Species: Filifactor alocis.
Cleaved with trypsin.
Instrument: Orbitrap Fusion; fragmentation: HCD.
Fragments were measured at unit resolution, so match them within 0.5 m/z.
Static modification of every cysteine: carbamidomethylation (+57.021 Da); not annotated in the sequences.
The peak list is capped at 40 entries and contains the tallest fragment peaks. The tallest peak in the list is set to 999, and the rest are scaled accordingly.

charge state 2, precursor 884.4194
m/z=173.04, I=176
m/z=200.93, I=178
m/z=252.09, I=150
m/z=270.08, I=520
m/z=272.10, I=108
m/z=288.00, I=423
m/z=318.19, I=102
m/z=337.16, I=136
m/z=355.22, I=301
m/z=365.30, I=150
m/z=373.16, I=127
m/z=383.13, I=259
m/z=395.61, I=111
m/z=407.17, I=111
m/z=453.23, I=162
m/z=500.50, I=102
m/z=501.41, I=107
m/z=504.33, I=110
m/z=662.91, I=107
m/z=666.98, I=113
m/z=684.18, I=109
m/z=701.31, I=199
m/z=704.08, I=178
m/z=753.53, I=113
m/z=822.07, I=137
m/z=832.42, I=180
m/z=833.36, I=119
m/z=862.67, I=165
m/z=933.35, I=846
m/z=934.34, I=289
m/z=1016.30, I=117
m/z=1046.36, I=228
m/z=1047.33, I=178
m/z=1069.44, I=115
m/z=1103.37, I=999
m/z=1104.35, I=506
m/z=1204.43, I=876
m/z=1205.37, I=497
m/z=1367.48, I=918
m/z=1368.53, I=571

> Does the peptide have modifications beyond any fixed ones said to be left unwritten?
No, none.

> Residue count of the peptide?
15 residues.

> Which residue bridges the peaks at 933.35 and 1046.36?
gap=113.01; residue=leucine or isoleucine (L/I); residue mass=113.08

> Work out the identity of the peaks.
701.31	y5
832.42	y6
933.35	y7
1046.36	y8
1103.37	y9
1204.43	y10
1367.48	y11
200.93	b2
288.00	b3
270.08	b3-H2O
383.13	b4-H2O
173.04	a2
373.16	a4
684.18	y5-NH3 or y11^2
833.36	y6 13C
934.34	y7 13C
1047.33	y8 13C
1104.35	y9 13C
1205.37	y10 13C
1368.53	y11 13C

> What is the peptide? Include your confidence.
EASIYTGITMAEYYR
Est. probability: 99%

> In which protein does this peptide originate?
V-type ATP synthase alpha chain (atpA, D6GT63), residues 306 to 320.

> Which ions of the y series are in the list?
y5, y6, y7, y8, y9, y10 and y11.